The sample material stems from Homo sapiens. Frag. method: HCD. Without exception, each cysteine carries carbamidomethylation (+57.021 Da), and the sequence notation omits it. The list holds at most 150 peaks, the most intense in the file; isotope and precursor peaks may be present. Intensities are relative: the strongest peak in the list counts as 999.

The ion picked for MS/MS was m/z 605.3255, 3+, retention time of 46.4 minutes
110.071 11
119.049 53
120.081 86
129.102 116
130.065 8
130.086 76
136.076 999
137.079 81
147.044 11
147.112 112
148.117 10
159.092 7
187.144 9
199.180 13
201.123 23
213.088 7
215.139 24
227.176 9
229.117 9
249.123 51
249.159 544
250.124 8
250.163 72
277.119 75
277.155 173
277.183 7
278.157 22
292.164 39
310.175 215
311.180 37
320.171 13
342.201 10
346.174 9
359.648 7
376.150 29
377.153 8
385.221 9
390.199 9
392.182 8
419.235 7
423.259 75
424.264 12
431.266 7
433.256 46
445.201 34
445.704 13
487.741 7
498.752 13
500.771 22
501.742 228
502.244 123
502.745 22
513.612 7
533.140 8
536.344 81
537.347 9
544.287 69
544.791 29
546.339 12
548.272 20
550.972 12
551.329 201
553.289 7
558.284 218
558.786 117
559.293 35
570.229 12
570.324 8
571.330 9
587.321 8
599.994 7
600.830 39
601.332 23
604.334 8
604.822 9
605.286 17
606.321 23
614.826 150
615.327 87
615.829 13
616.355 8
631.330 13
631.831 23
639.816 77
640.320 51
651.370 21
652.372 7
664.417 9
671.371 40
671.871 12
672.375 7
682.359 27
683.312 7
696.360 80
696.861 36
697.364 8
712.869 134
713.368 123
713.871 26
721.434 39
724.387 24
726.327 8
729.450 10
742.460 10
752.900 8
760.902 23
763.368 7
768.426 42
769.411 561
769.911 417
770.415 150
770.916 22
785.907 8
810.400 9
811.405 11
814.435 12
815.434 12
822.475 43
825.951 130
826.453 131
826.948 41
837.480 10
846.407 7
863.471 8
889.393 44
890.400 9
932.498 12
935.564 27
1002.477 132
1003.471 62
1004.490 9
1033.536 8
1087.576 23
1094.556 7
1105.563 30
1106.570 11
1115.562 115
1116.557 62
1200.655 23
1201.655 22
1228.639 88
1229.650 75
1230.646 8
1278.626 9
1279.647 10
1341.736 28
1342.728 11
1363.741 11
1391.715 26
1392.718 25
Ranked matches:
  YLLYRPGHYDILYK: 0.99
Precursor error: -0.9 ppm
Intensity explained: 63%
From protein: Ubiquitin thioesterase OTUB1 (OTUB1, Q96FW1)
Species: Homo sapiens
Neutral mass: 1812.955 Da
Order not shown by the fragments: Y4-R5, P6-G7
Fragment assignments: 110.07 imm. H, 129.10 y1-18, 130.09 y1-17, 136.08 imm. Y, 137.08 imm. Y 13C, 147.11 y1, 148.12 y1 13C, 199.18 internal-LL-28, 201.12 internal-DI-28, 227.18 internal-LL, 229.12 internal-DI, 249.16 a2, 250.16 a2 13C, 277.16 b2, 278.16 b2 13C, 292.16 y2-18, 310.18 y2, 311.18 internal-RPG, 320.17 internal-YR, 342.20 internal-DIL, 392.18 internal-YDI, 423.26 y3, 424.26 y3 13C, 433.26 internal-LYR, 500.77 b8^2, 536.34 y4, 537.35 y4 13C, 544.29 y9-18^2, 544.79 y9-18^2 13C, 546.34 internal-LLYR, 550.97 y13^3, 553.29 y9^2, 570.23 internal-PGHYD, 639.82 b10^2, 640.32 b10^2 13C, 651.37 y5, 652.37 y5 13C, 683.31 internal-PGHYDI, 696.36 b11^2, 696.86 b11^2 13C, 697.36 b11^2 13C2, 712.87 y11^2, 713.37 y11^2 13C, 713.87 y11^2 13C2, 752.90 b12^2, 760.90 y12-17^2, 769.41 y12^2, 769.91 y12^2 13C, 770.42 y12^2 13C2, 770.92 y12^2 13C3, 814.44 y6, 815.43 y6 13C, 825.95 y13^2, 826.45 y13^2 13C, 826.95 y13^2 13C2, 863.47 b7, 1105.56 y9, 1106.57 y9 13C, 1278.63 b10, 1391.72 b11, 1392.72 b11 13C